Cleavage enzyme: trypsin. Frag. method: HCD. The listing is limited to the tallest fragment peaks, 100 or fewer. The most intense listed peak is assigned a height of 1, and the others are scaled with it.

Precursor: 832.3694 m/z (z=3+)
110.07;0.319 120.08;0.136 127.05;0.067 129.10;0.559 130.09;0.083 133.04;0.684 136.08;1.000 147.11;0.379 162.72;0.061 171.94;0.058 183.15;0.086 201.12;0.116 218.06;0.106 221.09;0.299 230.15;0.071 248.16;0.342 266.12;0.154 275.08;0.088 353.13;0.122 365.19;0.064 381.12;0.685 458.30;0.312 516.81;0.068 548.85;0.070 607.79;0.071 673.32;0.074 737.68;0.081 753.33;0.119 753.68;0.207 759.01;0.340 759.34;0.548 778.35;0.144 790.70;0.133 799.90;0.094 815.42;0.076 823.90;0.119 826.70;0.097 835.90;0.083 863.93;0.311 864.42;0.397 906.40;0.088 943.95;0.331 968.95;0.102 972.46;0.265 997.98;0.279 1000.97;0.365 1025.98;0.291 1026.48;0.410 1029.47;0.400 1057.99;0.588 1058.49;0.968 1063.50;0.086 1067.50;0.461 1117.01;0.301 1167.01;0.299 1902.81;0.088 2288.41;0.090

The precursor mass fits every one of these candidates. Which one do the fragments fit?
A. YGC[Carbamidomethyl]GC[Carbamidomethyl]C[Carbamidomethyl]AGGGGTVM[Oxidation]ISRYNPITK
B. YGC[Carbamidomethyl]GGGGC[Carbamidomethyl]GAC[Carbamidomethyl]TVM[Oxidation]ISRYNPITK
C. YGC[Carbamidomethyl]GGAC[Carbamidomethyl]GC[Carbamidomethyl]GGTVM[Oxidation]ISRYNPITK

B, which is YGC[Carbamidomethyl]GGGGC[Carbamidomethyl]GAC[Carbamidomethyl]TVM[Oxidation]ISRYNPITK. b and y ions matched: 7 for A, 12 for B and 8 for C.

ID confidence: very strong
Peaks accounted for: 129.10: y1-H2O; 130.09: y1-NH3; 133.04: C(cam) immonium; 136.08: Y immonium; 147.11: y1; 201.12: int. TV; 218.06: int. GC[Carbamidomethyl]; 221.09: b2; 230.15: y2-H2O; 248.16: y2; 275.08: int. GC[Carbamidomethyl]G; 353.13: a3; 381.12: b3; 458.30: y4; 759.01: y21^3; 759.34: y21^3+i; 799.90: y13^2; 826.70: precursor-NH3^3; 863.93: y15^2; 943.95: y16^2; 972.46: y17^2; 1000.97: y18^2; 1029.47: y19^2; 1057.99: y20^2; 1058.49: y20^2+i